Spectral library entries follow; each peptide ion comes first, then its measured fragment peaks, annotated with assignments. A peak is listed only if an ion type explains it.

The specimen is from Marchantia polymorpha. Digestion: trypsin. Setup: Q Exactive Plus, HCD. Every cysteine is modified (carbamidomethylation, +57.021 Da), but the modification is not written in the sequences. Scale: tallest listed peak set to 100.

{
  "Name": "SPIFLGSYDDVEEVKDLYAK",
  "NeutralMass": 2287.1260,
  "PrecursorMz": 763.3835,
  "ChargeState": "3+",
  "ms2": [[1730.818,10,"y15"],[1586.751,6,"y13"],[1423.694,18,"y12"],[1308.667,14,"y11"],[1193.641,13,"y10"],[1094.570,39,"y9"],[1076.556,5,"y9-H2O"],[1052.529,13,"y18++"],[995.983,49,"y17++"],[986.982,5,"y17-H2O++"],[965.527,22,"y8"],[922.449,62,"y16++"],[913.445,6,"y16-H2O++"],[865.907,100,"y15++"],[856.903,10,"y15-H2O++"],[836.485,18,"y7"],[793.881,19,"y13++"],[737.416,28,"y6"],[712.347,10,"y12++"],[654.837,12,"y11++"],[609.325,20,"y5"],[597.326,10,"y10++"],[591.315,7,"y5-H2O"],[558.327,18,"b5"],[530.333,13,"a5"],[494.296,22,"y4"],[474.264,6,"y8-H2O++"],[445.243,53,"b4"],[427.234,7,"b4-H2O"],[423.150,7,"internal GSYD"],[417.248,25,"a4"],[394.124,8,"internal YDD"],[381.212,19,"y3"],[358.211,17,"internal PIF"],[298.175,81,"b3"],[280.164,23,"b3-H2O"],[261.159,30,"internal IF"],[233.164,38,"internal IF-CO"],[218.149,37,"y2"],[211.143,24,"internal PI"],[200.139,7,"y2-H2O"],[185.092,76,"b2"],[183.149,35,"internal PI-CO"],[157.097,64,"a2"],[147.112,32,"y1"],[136.075,40,"Y immonium"],[130.086,15,"y1-NH3"],[129.102,25,"y1-H2O"],[120.081,27,"F immonium"],[102.055,7,"E immonium"]]
}
Assignment confidence: 0.99

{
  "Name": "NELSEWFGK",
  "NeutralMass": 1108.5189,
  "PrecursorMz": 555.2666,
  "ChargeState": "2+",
  "ms2": [[995.481,8,"y8"],[866.437,80,"y7"],[753.352,100,"y6"],[666.321,19,"y5"],[648.305,7,"y5-H2O"],[550.228,8,"internal SEWF"],[537.280,41,"y4"],[403.160,20,"internal SEW"],[357.177,19,"b3"],[351.201,54,"y3"],[340.150,7,"b3-NH3"],[330.164,8,"internal ELS"],[312.156,13,"internal ELS-H2O"],[244.092,88,"b2"],[227.066,6,"b2-NH3"],[226.082,32,"b2-H2O"],[216.097,90,"a2"],[204.133,45,"y2"],[201.123,18,"internal LS"],[186.123,10,"y2-H2O"],[173.128,6,"internal LS-CO"],[159.091,24,"W immonium"],[147.112,26,"y1"],[130.086,13,"y1-NH3"],[129.102,35,"y1-H2O"],[120.081,25,"F immonium"],[102.055,30,"E immonium"]]
}
Assignment confidence: 0.99

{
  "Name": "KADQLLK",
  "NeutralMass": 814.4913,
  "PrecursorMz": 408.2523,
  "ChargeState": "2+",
  "ms2": [[687.401,73,"y6"],[669.390,10,"b6"],[652.364,7,"b6-NH3"],[641.396,4,"a6"],[616.364,25,"y5"],[556.307,19,"b5"],[539.281,25,"b5-NH3"],[538.299,3,"b5-H2O"],[528.315,6,"a5"],[501.337,10,"y4"],[484.315,4,"y4-NH3"],[470.260,5,"internal DQLL"],[443.223,10,"b4"],[428.211,13,"internal ADQL"],[426.197,24,"b4-NH3"],[399.738,76,"parent-NH3++"],[373.278,8,"y3"],[357.175,14,"internal DQL"],[355.234,3,"internal QLL"],[315.167,7,"b3"],[315.129,22,"internal ADQ"],[298.139,6,"b3-NH3"],[260.196,21,"y2"],[244.092,8,"internal DQ"],[242.186,6,"y2-H2O"],[242.150,4,"internal QL"],[200.139,3,"b2"],[183.112,6,"b2-NH3"],[147.112,64,"y1"],[130.086,46,"y1-NH3"],[129.102,100,"y1-H2O"],[101.108,6,"a1"],[101.071,6,"Q immonium"]]
}
Assignment confidence: 0.99

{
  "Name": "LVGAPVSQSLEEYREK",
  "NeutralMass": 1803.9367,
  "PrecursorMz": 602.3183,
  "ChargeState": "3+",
  "ms2": [[1367.678,4,"y11"],[1268.609,29,"y10"],[1251.582,3,"y10-NH3"],[1181.579,8,"y9"],[1164.549,2,"y9-NH3"],[1053.518,21,"y8"],[966.486,8,"y7"],[853.402,12,"y6"],[846.435,8,"y15++"],[796.897,53,"y14++"],[788.391,4,"y14-NH3++"],[787.885,2,"y14-H2O++"],[768.387,6,"y13++"],[732.868,91,"y12++"],[724.361,18,"y5"],[723.865,9,"y12-H2O++"],[684.345,5,"y11++"],[634.808,23,"y10++"],[595.318,8,"y4"],[432.256,4,"y3"],[412.219,7,"internal PVSQ"],[341.215,4,"b4"],[325.185,5,"internal VGAP"],[315.166,3,"internal VSQ"],[313.222,5,"a4"],[284.160,6,"internal PVS"],[270.180,23,"b3"],[228.133,4,"internal VGA"],[226.118,12,"internal GAP"],[216.097,3,"internal SQ"],[213.159,31,"b2"],[197.128,15,"internal PV"],[185.164,100,"a2"],[169.133,28,"internal PV-CO"],[157.096,3,"internal VG"],[147.113,6,"y1"],[136.076,2,"Y immonium"],[130.086,2,"y1-NH3"],[129.102,8,"y1-H2O"],[129.066,3,"internal GA"],[101.071,6,"Q immonium"]]
}
Assignment confidence: 0.99

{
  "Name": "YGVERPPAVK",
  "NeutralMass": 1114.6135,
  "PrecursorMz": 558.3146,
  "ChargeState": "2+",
  "ms2": [[969.513,54,"b9"],[952.555,42,"y9"],[941.518,31,"a9"],[935.532,5,"y9-NH3"],[934.545,3,"y9-H2O"],[895.535,17,"y8"],[870.445,52,"b8"],[842.448,12,"a8"],[796.465,25,"y7"],[778.455,3,"y7-H2O"],[702.349,3,"b6"],[667.422,9,"y6"],[605.304,16,"b5"],[577.305,3,"a5"],[549.800,10,"parent-NH3++"],[549.308,7,"parent-H2O++"],[511.323,15,"y5"],[485.263,4,"b9++"],[476.780,14,"y9++"],[448.270,12,"y8++"],[435.726,19,"b8++"],[400.207,3,"b7++"],[351.681,4,"b6++"],[320.160,7,"b3"],[246.181,21,"y2"],[221.091,26,"b2"],[193.097,5,"a2"],[147.113,65,"y1"],[136.075,100,"Y immonium"],[130.086,38,"y1-NH3"],[129.102,37,"y1-H2O"]]
}
Assignment confidence: 0.99

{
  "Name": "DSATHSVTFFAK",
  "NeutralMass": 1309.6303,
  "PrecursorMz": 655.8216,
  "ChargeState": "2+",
  "ms2": [[1164.524,13,"b11"],[1093.497,22,"b10"],[1075.480,8,"b10-H2O"],[1037.544,18,"y9"],[946.426,29,"b9"],[936.492,50,"y8"],[928.413,35,"b9-H2O"],[781.339,21,"b8-H2O"],[712.399,21,"y6"],[698.308,16,"b7"],[680.299,17,"b7-H2O"],[646.815,45,"parent-H2O++"],[613.333,20,"y5"],[599.239,20,"b6"],[598.307,31,"y11++"],[589.302,12,"y11-H2O++"],[581.233,13,"b6-H2O"],[554.790,27,"y10++"],[519.273,43,"y9++"],[512.286,16,"y4"],[512.209,21,"b5"],[510.266,11,"y9-H2O++"],[494.197,17,"b5-H2O"],[484.213,19,"a5"],[468.750,60,"y8++"],[459.747,14,"y8-H2O++"],[375.151,13,"b4"],[365.218,34,"y3"],[357.140,8,"b4-H2O"],[274.102,18,"b3"],[256.092,37,"b3-H2O"],[239.113,13,"internal TH"],[218.149,70,"y2"],[203.066,18,"b2"],[201.123,8,"y2-NH3"],[200.139,16,"y2-H2O"],[185.055,17,"b2-H2O"],[175.071,12,"a2"],[147.112,84,"y1"],[130.086,38,"y1-NH3"],[129.102,73,"y1-H2O"],[120.081,100,"F immonium"],[110.071,49,"H immonium"]]
}
Assignment confidence: 0.99